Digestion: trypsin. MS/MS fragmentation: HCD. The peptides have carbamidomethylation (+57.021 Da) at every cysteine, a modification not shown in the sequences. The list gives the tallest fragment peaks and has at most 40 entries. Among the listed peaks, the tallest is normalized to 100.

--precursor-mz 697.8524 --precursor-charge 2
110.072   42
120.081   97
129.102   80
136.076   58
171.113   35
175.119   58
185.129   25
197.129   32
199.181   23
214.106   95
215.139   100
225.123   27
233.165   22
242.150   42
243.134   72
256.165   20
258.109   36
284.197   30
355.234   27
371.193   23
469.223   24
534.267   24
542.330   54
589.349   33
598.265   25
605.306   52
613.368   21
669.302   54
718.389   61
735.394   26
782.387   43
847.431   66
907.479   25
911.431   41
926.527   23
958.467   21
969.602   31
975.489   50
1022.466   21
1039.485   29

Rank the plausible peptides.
{"ELLQELAEFM[+15.9949]R": "near certain, 99%"}

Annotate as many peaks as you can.
120.08: imm F
175.12: y1
215.14: a2
225.12: b2-H2O
243.13: b2
355.23: LLQ internal
371.19: LQE internal
469.22: y3
534.27: y4-CH4SO
598.27: y4
605.31: y5-CH4SO
669.30: y5
718.39: y6-CH4SO
782.39: y6
847.43: y7-CH4SO
911.43: y7
975.49: y8-CH4SO
1022.47: y8-NH3
1039.49: y8

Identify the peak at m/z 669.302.
Ion: y5. m/z: 669.302. Corresponds to the last 5 residues (AEFMR), charge 1+.

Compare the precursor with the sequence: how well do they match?
We calculate m/z 697.8529, so the error is -0.6 ppm.